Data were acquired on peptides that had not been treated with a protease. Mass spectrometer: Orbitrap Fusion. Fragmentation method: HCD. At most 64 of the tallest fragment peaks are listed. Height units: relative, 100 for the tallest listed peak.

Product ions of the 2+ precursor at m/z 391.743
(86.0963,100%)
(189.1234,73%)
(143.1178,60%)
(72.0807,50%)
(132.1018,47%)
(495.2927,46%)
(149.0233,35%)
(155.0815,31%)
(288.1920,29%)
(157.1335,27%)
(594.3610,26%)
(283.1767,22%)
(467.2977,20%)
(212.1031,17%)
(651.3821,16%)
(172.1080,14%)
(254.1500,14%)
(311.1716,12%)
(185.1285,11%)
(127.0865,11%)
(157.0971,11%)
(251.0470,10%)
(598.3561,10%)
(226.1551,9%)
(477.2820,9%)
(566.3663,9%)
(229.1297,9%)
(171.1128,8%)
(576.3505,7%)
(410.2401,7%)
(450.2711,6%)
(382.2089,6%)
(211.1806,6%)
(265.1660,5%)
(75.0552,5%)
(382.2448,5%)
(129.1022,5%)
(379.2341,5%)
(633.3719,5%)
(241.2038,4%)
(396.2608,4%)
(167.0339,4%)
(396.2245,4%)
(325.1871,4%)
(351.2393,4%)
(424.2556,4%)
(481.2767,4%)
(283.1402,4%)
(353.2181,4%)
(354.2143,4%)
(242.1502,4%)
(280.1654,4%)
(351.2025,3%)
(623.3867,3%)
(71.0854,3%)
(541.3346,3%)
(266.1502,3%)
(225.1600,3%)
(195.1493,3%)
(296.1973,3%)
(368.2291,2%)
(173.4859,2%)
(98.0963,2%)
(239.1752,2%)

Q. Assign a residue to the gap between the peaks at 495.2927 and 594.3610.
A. Observed 99.0683, residue mass 99.0684, matched to valine (V).

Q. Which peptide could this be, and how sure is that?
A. ALGPGVVGI
Match probability: 99%
Other possibilities: none

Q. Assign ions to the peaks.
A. 132.1018: y1; 189.1234: y2; 288.1920: y3; 541.3346: y6; 598.3561: y7; 185.1285: b2; 242.1502: b3; 396.2245: b5; 495.2927: b6; 594.3610: b7; 651.3821: b8; 171.1128: y2-H2O; 477.2820: b6-H2O; 576.3505: b7-H2O; 633.3719: b8-H2O; 157.1335: a2; 368.2291: a5; 467.2977: a6; 566.3663: a7; 623.3867: a8; 127.0865: int(GP-CO); 129.1022: int(GV-CO); 155.0815: int(GP); 157.0971: int(GV); 212.1031: int(GPG); 254.1500: int(PGV); 311.1716: int(GPGV); 325.1871: int(LGPG); 353.2181: int(PGVV); 410.2401: int(PGVVG); 72.0807: imm V; 86.0963: imm L/I

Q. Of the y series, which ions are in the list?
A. y1, y2, y3, y6 and y7.

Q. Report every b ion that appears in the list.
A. b2, b3, b5, b6, b7 and b8.